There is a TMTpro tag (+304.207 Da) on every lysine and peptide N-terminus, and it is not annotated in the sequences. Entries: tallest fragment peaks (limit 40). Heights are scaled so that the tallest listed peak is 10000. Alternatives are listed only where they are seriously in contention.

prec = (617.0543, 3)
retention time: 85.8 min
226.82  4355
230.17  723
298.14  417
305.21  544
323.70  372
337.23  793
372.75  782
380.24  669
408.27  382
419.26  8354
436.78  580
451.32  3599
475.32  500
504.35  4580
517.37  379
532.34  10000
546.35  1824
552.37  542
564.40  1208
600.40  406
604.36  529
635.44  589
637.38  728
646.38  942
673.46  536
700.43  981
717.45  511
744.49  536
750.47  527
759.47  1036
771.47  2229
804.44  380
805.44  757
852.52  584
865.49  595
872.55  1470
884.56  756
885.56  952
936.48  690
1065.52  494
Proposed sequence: AILAAAGIAENVK (0.90)
PTMs: only the fixed ones; Monoisotopic mass: 1848.1330 Da; Precursor error: +4.4 ppm; Cleavages seen: 4 of 12; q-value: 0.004; Precursor neutral mass: 1848.141 Da; Order not fixed by the main ion series: A1-A4, A6-G7, I8-V12
Labelled peaks: 305.21 whole tag; 451.32 y_1; 673.46 b_4; 744.49 b_5; 872.55 b_7

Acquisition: Cleaved with trypsin. Instrument = Orbitrap Fusion Lumos.